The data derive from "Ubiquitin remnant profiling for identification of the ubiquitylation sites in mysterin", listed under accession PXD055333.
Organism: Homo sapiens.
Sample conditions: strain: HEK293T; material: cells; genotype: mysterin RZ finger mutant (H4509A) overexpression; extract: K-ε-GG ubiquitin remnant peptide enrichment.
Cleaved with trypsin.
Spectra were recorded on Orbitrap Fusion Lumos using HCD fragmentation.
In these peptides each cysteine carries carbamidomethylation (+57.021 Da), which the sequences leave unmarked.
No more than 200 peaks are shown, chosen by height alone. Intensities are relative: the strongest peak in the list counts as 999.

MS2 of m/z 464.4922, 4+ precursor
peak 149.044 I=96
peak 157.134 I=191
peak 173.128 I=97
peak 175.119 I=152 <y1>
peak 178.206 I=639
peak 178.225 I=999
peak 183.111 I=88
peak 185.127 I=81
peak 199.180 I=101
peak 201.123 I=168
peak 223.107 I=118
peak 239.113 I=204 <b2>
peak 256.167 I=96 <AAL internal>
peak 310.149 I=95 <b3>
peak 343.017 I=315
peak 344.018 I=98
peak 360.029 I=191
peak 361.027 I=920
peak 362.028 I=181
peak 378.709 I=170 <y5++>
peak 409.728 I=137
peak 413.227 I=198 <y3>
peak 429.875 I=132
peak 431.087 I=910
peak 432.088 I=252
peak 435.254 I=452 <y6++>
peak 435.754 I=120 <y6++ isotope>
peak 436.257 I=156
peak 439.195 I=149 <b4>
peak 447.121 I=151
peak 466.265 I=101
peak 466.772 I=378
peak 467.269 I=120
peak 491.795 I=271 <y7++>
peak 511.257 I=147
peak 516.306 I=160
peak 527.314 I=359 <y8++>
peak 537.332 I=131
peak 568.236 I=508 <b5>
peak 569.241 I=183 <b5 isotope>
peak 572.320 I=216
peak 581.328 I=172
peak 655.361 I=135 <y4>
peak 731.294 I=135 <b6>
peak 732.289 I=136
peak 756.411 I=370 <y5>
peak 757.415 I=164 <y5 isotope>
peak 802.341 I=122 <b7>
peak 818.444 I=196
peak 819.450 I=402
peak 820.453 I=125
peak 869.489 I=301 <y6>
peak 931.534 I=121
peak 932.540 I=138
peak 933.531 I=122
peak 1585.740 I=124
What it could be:
- HTAEEYAALLTK(+114.04)HTR [very strong]
Modified residues: a diglycine remnant of ubiquitin on K12
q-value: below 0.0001
Species: Homo sapiens